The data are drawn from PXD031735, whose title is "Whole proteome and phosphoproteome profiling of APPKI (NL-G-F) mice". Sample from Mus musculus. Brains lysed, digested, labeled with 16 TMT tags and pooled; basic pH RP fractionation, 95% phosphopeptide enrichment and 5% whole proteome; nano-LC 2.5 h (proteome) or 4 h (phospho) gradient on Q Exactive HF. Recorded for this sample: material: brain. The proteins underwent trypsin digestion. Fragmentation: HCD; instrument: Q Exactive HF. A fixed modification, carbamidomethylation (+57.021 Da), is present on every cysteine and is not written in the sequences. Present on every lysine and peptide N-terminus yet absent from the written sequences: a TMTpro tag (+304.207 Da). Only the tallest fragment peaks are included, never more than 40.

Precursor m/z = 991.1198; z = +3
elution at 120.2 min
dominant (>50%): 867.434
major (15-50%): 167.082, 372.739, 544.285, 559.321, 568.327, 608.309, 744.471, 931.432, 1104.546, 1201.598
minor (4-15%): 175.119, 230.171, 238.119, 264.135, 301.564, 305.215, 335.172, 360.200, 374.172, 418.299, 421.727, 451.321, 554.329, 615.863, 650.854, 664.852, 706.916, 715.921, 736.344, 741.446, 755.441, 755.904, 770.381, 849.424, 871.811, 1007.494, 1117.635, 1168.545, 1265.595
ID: LTRS[+79.9663]PFEIIS[+79.9663]PPAS[+79.9663]PPEM[+15.9949]TGQR (85%); else other (15%)
Molecular formula: C114[13C]7H199N30[15N]2O46P3S
Monoisotopic mass: 2970.3325 Da
Precursor mass error: +1.7 ppm
Cleavages seen: 7 of 21
Protein match: Microtubule-associated protein 1A (Map1a, Q9QYR6)
Position in protein: 1759-1780
Observed mass: 2970.338 Da
Order not fixed by the main ion series: T2-S4, P5-E7, I9-S14, P15-T19, G20-Q21
Annotated peaks: 175.119 = y1; 305.215 = tag ion; 360.200 = y3; 372.739 = b4-98^2+; 374.172 = int PFE; 418.299 = b1; 421.727 = b4^2+; 544.285 = y5-64; 559.321 = b7-98^2+; 608.309 = b7^2+; 615.863 = b8-98^2+; 664.852 = b8^2+; 744.471 = b4-98; 755.904 = b10-98^2+; 770.381 = y7-64; 867.434 = y8-64; 931.432 = y8; 1117.635 = b7-98; 1168.545 = y11-98; 1265.595 = y12-98